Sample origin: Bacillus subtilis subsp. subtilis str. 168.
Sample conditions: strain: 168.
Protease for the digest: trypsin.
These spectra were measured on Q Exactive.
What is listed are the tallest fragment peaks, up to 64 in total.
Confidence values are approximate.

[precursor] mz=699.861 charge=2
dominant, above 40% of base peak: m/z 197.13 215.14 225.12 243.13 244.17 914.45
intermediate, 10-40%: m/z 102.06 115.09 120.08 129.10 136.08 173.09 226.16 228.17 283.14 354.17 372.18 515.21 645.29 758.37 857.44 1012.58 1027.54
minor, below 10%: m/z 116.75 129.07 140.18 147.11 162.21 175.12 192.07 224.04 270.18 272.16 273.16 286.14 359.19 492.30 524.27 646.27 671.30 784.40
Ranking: {"EIEIGVLGNDDPK": "99%"}
Elemental formula: C60H99N15O23
Matched intensity: 65%
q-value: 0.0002
What each peak is: {"a1": 102.06, "y1-H2O": 129.10, "y1": 147.11, "a2": 215.14, "b2-H2O": 225.12, "y2-H2O": 226.16, "b2": 243.13, "y2": 244.17, "internal IGV": 270.18, "b3-H2O": 354.17, "y3": 359.19, "b3": 372.18, "b5-H2O": 524.27, "y6": 645.29, "y7": 758.37, "y8": 857.44, "y9": 914.45, "y10": 1027.54}